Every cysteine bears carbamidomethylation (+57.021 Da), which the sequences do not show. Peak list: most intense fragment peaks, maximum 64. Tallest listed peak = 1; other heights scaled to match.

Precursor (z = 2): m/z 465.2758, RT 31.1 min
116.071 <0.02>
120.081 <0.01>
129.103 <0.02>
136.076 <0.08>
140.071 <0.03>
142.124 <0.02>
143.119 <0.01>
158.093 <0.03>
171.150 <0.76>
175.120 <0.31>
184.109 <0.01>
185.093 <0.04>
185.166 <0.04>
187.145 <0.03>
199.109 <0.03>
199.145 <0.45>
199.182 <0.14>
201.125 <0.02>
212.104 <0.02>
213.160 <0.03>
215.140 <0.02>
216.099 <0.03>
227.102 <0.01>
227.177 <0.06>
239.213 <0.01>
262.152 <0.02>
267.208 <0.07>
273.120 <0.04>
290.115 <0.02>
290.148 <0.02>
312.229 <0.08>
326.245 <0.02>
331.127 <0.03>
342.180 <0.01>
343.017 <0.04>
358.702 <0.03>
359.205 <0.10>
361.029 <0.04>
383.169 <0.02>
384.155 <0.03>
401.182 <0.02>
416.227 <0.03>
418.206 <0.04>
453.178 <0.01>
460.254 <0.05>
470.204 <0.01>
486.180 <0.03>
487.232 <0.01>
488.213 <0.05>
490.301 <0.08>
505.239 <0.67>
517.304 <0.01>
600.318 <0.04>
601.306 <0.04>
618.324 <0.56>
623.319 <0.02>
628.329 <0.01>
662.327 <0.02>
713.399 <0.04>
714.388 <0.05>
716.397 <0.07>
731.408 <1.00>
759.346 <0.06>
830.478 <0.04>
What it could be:
#1 VVILSQDR (confidence 0.99)
Mods: none
Chemical formula: C40H72N12O13
Calculated monoisotopic mass: 928.5342 Da
Intensity explained: 79%
Cleavages seen: 7 of 7
Source protein: Uridine-cytidine kinase 1 (UCK1, Q9HA47)
Position in protein: 59-66
Organism: Homo sapiens
Precursor neutral mass: 928.537 Da
Annotation:
158.093 → y1-NH3
171.150 → a2
175.120 → y1
185.166 → internal VI-CO
199.145 → b2
199.182 → internal IL-CO
201.125 → internal LS
213.160 → internal VI
216.099 → internal SQ
227.177 → internal IL
273.120 → y2-NH3
290.148 → y2
312.229 → b3
326.245 → internal VIL
331.127 → internal SQD
401.182 → y3-NH3
418.206 → y3
487.232 → y4-H2O
488.213 → y4-NH3
505.239 → y4
600.318 → y5-H2O
618.324 → y5
713.399 → y6-H2O
714.388 → y6-NH3
731.408 → y6
830.478 → y7

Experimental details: Species: Homo sapiens. Peptides were generated by digestion with trypsin. The fragmentation method was HCD.